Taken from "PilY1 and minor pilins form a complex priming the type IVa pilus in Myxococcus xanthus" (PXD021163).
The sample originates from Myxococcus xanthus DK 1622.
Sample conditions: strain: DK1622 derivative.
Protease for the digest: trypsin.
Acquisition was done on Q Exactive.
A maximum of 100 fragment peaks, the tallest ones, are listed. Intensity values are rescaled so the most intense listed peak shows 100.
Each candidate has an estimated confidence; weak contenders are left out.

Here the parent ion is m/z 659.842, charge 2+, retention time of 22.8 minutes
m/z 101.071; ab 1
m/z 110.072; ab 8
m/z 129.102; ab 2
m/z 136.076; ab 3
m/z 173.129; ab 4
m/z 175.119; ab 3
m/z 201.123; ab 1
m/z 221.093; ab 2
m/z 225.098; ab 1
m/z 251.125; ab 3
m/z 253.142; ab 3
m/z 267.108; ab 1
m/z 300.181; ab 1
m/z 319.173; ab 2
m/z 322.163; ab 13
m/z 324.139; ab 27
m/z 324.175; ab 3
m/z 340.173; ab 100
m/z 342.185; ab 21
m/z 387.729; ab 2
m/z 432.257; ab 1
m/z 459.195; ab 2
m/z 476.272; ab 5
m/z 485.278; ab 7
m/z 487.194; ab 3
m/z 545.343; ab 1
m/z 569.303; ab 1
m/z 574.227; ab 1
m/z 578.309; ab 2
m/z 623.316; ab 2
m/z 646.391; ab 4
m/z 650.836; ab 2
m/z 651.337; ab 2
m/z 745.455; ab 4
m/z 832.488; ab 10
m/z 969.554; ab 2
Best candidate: YGEHSVTLLGSR, 99%
Modifications: none | Calculated monoisotopic mass: 1317.6677 Da | Matched intensity: 25% | Protein match: Lipoprotein (MXAN_2903, Q1D8A9) | Location: 489-500 | Observed mass: 1317.669 Da
Annotated peaks: 175.12 -> y1; 319.17 -> y3; 432.26 -> y4; 545.34 -> y5; 646.39 -> y6; 745.46 -> y7; 832.49 -> y8; 969.55 -> y9; 485.28 -> y9 2+; 578.31 -> y11 2+; 221.09 -> b2; 487.19 -> b4; 574.23 -> b5; 476.27 -> y9-H2O 2+; 569.30 -> y11-H2O 2+; 650.84 -> prec-H2O 2+; 651.34 -> prec-NH3 2+; 110.07 -> Imm-H; 136.08 -> Imm-Y